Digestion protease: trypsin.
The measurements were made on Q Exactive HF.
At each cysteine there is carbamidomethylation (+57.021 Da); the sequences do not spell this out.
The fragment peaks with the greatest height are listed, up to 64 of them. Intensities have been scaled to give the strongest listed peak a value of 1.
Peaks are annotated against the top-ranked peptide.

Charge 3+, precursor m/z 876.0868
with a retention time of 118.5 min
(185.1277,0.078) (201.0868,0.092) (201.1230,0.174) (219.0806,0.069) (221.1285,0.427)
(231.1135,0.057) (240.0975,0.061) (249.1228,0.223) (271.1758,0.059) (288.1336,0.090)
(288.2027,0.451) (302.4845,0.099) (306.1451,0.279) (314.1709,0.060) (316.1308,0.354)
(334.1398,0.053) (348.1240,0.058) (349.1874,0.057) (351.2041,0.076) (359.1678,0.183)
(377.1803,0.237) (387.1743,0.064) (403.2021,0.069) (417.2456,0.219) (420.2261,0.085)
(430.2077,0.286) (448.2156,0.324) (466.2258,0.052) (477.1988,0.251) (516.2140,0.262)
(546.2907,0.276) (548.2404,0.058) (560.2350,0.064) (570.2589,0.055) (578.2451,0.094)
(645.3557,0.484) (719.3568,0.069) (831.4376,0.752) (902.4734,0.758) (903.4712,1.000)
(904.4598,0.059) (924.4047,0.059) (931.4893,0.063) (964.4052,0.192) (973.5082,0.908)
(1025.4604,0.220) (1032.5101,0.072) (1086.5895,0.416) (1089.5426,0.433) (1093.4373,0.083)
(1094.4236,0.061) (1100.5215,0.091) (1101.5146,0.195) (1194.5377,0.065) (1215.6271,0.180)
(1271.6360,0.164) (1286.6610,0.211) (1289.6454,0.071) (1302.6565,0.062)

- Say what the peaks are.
  288.2027: y2 +IR
417.2456: y3 +E
546.2907: y4 +E
645.3557: y5 +V
831.4376: y6 +W
902.4734: y7 +A
973.5082: y8 +A
1086.5895: y9 +L
1215.6271: y10 +E
1286.6610: y11 +A
249.1228: b2 +TF
306.1451: b3 +G
377.1803: b4 +A
448.2156: b5 +A
924.4047: b9
1025.4604: b10 +T
271.1758: y2-NH3
314.1709: y5-H2O²⁺
231.1135: b2-H2O
288.1336: b3-H2O
359.1678: b4-H2O
430.2077: b5-H2O
221.1285: a2
349.1874: a4
420.2261: a5
185.1277: internal-LA
201.0868: internal-AE
219.0806: internal-AM[+15.9949]
316.1308: internal-PAM[+15.9949]
348.1240: internal-M[+15.9949]AE
477.1988: internal-PTYD
516.2140: internal-PAM[+15.9949]AE
578.2451: internal-PTYDT

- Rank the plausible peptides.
  TFGAAPTYDTPAM[+15.9949]AELAAWVEEIR
Estimated confidence: 99%

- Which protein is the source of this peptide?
  Phosphoenolpyruvate carboxykinase [GTP] (pckG, A0AAJ5SK89, Microbacterium maritypicum), residues 19 to 42; the same sequence is also encoded elsewhere (other genes: 1).

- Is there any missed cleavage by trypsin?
  No site was missed.

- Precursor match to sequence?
  That is an error of -1.3 ppm, since the calculated m/z is 876.0880.